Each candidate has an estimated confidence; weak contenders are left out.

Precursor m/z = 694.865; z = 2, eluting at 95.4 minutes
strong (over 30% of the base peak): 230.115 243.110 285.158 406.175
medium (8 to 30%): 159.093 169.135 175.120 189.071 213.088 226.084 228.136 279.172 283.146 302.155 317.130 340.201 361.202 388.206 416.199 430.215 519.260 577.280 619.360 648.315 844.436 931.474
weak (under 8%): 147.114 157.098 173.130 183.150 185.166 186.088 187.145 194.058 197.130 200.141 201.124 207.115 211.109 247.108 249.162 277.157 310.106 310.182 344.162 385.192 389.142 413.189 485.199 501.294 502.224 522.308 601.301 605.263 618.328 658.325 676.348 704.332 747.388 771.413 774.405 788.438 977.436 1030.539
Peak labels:
  230.115 y2
  344.162 y3
  502.224 y5
  601.301 y6
  658.325 y7
  771.413 y8
  243.110 b2
  406.175 b3
  519.260 b4
  618.328 b5
  788.438 b7
  213.088 y2-NH3
  485.199 y5-NH3
  226.084 b2-NH3
  389.142 b3-NH3
Peptide matches:
1. NQYLVLGVGTNPN 99%
Formula: C61H97N17O20
Calculated monoisotopic mass: 1387.7096 Da
Intensity explained: 37%
Bond coverage: 9 of 12
Precursor neutral mass: 1387.715 Da

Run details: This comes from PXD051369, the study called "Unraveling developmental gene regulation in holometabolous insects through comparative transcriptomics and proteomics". Organism(s): Bombyx mori. Sample details: material: whole animal; time: egg, freshly laid (white); stage: egg. Digest: trypsin. Fragmentation was carried out by HCD, with Orbitrap Exploris 480 as the instrument.